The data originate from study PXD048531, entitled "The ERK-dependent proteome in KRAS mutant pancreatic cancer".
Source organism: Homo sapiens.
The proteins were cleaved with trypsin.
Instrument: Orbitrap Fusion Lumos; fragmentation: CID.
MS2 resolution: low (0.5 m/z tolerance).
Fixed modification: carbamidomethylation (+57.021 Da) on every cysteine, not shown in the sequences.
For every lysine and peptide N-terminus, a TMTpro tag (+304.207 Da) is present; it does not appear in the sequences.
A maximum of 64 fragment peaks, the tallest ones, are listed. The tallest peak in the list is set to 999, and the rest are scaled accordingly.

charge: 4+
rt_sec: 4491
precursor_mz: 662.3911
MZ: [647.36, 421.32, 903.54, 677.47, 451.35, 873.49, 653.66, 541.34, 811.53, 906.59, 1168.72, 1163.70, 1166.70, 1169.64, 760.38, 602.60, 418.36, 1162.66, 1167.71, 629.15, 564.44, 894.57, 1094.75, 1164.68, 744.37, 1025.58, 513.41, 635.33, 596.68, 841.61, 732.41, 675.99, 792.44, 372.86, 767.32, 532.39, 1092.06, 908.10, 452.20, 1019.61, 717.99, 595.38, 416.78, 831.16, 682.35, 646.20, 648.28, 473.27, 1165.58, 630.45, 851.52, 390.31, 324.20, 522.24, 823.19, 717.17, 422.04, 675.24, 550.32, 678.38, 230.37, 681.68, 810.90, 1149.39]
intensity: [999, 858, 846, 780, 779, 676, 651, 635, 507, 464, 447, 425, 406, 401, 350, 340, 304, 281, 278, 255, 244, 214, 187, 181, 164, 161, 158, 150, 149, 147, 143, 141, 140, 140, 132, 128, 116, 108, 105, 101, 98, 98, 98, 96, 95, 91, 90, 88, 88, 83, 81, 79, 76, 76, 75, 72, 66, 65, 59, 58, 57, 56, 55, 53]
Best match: LNHYLEDKPSPPPVK
Certainty: firm
Molecular formula: C104[13C]21H199N23[15N]6O32; Share of listed intensity explained: 46%; Species: Homo sapiens; Neutral mass: 2645.535 Da; Residues the ladder does not order: N2-Y4, E6-D7, P9-S10
Identified fragments: y3^2+ at 324.20, y4^2+ at 372.86, a1 at 390.31, b4^2+ at 416.78, b1 at 418.36, y5^2+ at 421.32, y1 at 451.35, y1 13C at 452.20, b5^2+ at 473.27, y7^2+ at 513.41, b2 or y2-H2O at 532.39, b8^3+ at 541.34, y2 at 550.32, b7^2+ at 595.38, y3-NH3 at 630.45, b11^3+ at 635.33, y3 at 647.36, y3 13C at 648.28, y4 at 744.37, b8^2+ at 811.53, y5 at 841.61, b10-H2O^2+ at 894.57, b10^2+ at 903.54, y11^2+ at 908.10, y7 at 1025.58